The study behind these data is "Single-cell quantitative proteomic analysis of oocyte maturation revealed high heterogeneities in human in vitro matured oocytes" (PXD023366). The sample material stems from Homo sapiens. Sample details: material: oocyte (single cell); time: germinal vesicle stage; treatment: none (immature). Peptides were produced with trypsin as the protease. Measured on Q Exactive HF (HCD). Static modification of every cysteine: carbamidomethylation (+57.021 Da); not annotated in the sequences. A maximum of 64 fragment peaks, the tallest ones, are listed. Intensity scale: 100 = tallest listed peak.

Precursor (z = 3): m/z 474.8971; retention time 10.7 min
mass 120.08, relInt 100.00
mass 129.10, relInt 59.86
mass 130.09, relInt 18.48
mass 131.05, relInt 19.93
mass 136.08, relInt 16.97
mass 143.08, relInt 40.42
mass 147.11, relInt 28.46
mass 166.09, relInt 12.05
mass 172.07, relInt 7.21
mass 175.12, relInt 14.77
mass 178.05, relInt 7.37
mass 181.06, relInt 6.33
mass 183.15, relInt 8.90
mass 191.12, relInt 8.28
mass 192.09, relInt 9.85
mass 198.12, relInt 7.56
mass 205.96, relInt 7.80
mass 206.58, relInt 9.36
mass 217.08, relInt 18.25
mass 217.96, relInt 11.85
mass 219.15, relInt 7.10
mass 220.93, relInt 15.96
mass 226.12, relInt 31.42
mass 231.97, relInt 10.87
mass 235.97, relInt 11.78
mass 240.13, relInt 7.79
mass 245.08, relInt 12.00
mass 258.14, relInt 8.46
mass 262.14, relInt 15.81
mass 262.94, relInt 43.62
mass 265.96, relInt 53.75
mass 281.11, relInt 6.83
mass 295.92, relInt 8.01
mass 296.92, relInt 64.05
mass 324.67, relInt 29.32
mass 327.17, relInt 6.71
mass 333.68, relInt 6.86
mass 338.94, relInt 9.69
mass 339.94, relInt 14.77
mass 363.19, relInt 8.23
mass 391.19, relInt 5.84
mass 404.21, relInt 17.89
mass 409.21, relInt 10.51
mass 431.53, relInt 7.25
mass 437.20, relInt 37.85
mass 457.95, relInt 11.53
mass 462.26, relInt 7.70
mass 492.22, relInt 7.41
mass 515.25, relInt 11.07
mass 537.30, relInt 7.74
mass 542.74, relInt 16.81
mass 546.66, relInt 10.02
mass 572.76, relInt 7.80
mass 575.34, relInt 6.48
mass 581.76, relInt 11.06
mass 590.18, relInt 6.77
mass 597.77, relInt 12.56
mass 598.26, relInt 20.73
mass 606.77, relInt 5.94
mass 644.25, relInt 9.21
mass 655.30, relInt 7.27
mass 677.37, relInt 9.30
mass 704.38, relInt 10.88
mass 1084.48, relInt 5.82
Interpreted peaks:
120.08 → Imm-F
166.09 → y(1)
183.15 → a(2)
281.11 → y(2)
324.67 → y(5)-H2O(2+)
327.17 → PQT internal
333.68 → y(5)(2+)
391.19 → y(6)(2+)
409.21 → y(3)
437.20 → y(11)(3+)
492.22 → y(8)(2+)
537.30 → y(4)
542.74 → y(9)(2+)
597.77 → y(10)-H2O(2+)
598.26 → y(10)-NH3(2+)
606.77 → y(10)(2+)
644.25 → PQTSDD internal
655.30 → y(11)(2+)
1084.48 → y(9)
Candidate sequences: {"LPQTSDDEKKDF": "near certain, 99%"}
Modified residues: none; Molecular formula: C61H95N15O24; Intensity explained: 30%; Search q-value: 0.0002; Source protein: SRA stem-loop-interacting RNA-binding protein, mitochondrial (SLIRP, Q9GZT3); Location: 98-109; Neutral mass: 1421.669 Da; Order taken from the database: S5-D6